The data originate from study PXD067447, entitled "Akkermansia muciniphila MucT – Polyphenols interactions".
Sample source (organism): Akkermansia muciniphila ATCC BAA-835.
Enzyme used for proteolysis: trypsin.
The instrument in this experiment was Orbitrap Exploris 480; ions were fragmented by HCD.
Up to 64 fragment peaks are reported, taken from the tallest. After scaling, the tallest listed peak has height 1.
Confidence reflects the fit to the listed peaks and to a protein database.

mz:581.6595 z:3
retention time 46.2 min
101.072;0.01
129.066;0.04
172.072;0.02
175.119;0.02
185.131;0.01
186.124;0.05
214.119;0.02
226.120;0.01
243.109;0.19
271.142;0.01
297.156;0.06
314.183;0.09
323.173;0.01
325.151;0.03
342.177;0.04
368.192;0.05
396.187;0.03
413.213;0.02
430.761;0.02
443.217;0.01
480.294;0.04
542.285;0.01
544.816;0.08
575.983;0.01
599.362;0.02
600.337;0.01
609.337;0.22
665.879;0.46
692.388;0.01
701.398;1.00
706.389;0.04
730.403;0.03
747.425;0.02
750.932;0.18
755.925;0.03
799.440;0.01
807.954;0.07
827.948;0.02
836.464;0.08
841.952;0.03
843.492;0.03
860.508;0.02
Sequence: AGNVALEEVIMALRTR (confidence 99%)
Elemental formula: C74H131N23O23S
Theoretical neutral mass: 1741.9509 Da
Bonds covered: 11 of 15
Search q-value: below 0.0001
Source protein: 2-isopropylmalate synthase (leuA, B2ULC1)
Protein positions: 237-252
Annotated peaks: 101.072 = a2 | 129.066 = b2 | 172.072 = int. GN | 175.119 = y1 | 186.124 = int. NV-CO | 214.119 = int. NV | 243.109 = b3 | 271.142 = int. GNV | 314.183 = a4 | 325.151 = b4-NH3 | 342.177 = b4 | 396.187 = b5-NH3 | 413.213 = b5 | 430.761 = y7²⁺ | 443.217 = int. ALEE | 480.294 = y8²⁺ | 544.816 = y9²⁺ | 575.983 = parent-NH3³⁺ | 599.362 = y5-NH3 | 600.337 = y10-H2O²⁺ | 609.337 = y10²⁺ | 665.879 = y11²⁺ | 692.388 = y12-H2O²⁺ | 701.398 = y12²⁺ | 730.403 = y6-NH3 | 747.425 = y6 | 750.932 = y13²⁺ | 799.440 = y14-NH3²⁺ | 807.954 = y14²⁺ | 827.948 = y15-NH3²⁺ | 836.464 = y15²⁺ | 843.492 = y7-NH3 | 860.508 = y7